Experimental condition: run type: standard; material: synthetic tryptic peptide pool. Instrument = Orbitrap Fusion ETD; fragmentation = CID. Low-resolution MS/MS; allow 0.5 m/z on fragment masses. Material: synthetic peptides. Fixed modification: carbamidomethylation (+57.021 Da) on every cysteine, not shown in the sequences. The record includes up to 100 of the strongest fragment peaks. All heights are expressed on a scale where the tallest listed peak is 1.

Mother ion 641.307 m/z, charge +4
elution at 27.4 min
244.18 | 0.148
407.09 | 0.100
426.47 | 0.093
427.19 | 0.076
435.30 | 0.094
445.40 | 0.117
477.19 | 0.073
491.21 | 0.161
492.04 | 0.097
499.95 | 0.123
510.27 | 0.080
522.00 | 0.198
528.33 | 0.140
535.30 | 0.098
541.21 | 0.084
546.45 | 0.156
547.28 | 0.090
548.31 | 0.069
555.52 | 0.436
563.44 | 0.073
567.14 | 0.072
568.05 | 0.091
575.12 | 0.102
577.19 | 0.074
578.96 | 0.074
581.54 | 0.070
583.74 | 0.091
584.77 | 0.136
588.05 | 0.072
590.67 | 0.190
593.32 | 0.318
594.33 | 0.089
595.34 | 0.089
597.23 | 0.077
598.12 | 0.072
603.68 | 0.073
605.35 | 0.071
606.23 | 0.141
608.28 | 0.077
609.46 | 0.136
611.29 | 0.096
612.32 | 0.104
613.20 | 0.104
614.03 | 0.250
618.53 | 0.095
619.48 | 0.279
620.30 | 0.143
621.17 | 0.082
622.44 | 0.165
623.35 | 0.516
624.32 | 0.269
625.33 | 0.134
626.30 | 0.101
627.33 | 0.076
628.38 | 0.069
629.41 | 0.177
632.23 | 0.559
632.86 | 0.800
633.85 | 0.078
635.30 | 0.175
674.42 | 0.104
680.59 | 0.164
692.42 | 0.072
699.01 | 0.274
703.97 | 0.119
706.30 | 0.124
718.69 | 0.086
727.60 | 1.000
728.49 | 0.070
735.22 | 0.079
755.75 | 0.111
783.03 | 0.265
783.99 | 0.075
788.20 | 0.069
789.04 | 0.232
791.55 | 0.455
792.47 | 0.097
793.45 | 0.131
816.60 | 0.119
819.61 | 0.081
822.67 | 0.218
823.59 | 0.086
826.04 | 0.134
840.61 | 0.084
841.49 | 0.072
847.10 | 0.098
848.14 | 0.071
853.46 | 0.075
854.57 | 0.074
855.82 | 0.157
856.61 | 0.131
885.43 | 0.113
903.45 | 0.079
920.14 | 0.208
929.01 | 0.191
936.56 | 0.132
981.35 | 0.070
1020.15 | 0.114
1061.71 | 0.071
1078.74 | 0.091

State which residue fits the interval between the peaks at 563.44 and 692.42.
Measured gap 128.98 versus residue mass 129.04: a match to glutamate (E).

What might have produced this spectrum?
PTVHQECEQGFDRNASLSVYPK (confidence 99%)

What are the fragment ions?
244.18 y2 | 407.09 y3 | 435.30 b4 | 491.21 b8(2+) | 555.52 b9(2+) | 563.44 b5 | 583.74 b10(2+) | 593.32 y5 | 594.33 y5 M+1 | 674.42 b6-H2O | 692.42 b6 | 699.01 y12(2+) | 727.60 y13(2+) | 791.55 y14(2+) | 793.45 y7 | 885.43 b15(2+) | 929.01 b16(2+) | 981.35 b8 | 1078.74 b19(2+)